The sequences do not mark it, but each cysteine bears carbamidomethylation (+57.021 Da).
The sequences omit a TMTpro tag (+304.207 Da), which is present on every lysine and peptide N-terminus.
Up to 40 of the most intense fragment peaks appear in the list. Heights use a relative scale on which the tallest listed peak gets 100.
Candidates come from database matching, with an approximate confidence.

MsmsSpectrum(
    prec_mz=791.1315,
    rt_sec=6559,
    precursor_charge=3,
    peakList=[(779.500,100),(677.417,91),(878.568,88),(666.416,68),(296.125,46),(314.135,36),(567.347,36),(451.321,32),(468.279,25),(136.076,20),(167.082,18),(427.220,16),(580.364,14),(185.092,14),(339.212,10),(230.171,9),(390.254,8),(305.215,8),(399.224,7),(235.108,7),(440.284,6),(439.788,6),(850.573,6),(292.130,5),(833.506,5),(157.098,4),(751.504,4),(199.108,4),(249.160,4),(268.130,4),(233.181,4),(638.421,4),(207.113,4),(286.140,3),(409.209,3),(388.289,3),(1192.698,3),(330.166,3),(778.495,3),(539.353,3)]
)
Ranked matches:
* YVVLVPSELYAGVPEK (secure)
Molecular formula: C100[13C]14H181N19[15N]4O30 | Calculated monoisotopic mass: 2370.3696 Da | Explained intensity: 92% | Precursor neutral mass: 2370.373 Da
Ions assigned:
immonium Y	136.076
internal-GV	157.098
internal-PS-H2O	167.082
internal-PS	185.092
internal-YA-CO	207.113
internal-YA	235.108
internal-YAG	292.130
internal-PSE-H2O	296.125
whole tag	305.215
internal-PSE	314.135
internal-SEL	330.166
y3 2+	339.212
internal-PSEL	427.220
a1	440.284
y1	451.321
b1	468.279
a2	539.353
b2	567.347
y2	580.364
a3	638.421
b3	666.416
y3	677.417
a4	751.504
b4	779.500
y5	833.506
a5	850.573
b5	878.568

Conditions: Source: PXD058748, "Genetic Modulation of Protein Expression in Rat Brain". Sample: Rattus norvegicus. Sample details: material: whole brain. Proteins were digested with trypsin. MS/MS on Orbitrap Fusion, fragmentation by HCD.